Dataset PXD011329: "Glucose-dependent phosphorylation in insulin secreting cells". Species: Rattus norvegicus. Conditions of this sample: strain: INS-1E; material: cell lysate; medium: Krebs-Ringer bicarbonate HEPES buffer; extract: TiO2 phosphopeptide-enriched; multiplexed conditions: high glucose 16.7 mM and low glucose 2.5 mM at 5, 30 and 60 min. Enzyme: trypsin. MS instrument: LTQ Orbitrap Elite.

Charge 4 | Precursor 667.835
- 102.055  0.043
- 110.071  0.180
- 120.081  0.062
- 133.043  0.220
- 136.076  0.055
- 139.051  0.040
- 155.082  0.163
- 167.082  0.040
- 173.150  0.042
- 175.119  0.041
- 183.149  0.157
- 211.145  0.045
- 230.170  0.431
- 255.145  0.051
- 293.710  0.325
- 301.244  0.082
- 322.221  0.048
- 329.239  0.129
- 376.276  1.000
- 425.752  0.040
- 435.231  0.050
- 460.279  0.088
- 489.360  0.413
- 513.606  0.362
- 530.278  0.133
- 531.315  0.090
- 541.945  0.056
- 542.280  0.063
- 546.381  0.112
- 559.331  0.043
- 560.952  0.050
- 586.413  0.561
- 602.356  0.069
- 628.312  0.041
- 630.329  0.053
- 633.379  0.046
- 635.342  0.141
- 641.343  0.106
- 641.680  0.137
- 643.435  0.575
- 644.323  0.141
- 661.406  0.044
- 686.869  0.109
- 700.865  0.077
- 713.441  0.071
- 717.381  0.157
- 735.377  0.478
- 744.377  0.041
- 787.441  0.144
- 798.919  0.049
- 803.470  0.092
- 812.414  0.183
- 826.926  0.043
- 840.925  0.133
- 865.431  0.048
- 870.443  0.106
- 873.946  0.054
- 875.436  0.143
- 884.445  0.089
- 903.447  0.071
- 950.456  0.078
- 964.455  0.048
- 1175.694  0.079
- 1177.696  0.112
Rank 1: [TMT6plex]-VMAADADRPMLS[Phospho]PGGSC[Carbamidomethyl]GPIK[TMT6plex]
Est. probability: 99%
Other possibilities: n/a
Bond coverage: 14 of 20
From protein: General transcription factor II-I (Gtf2i, Q5U2Y1)
Organism: Rattus norvegicus
Neutral mass: 2667.311 Da
Order not shown by the fragments: A6-D7, P9-M10, S12-S16
Peak annotations: 133.043 is Imm-C(cam) | 155.082 is int(PG) | 183.149 is int(PI-CO) | 211.145 is int(PI) | 230.170 is tag ion | 293.710 is y3++ | 301.244 is a1 | 322.221 is y4++ | 329.239 is b1 | 376.276 is y1 | 460.279 is b2 | 489.360 is y2 | 530.278 is b8++ | 531.315 is b3 | 586.413 is y3 | 602.356 is b4 | 643.435 is y4 | 644.323 is b10++ | 700.865 is b11++ | 717.381 is b5 | 735.377 is b12-H3PO4++ | 803.470 is y5 | 812.414 is b14-H3PO4++ | 840.925 is b15-H3PO4++ | 884.445 is b16-H3PO4++ | 903.447 is b7 | 964.455 is b17-H3PO4++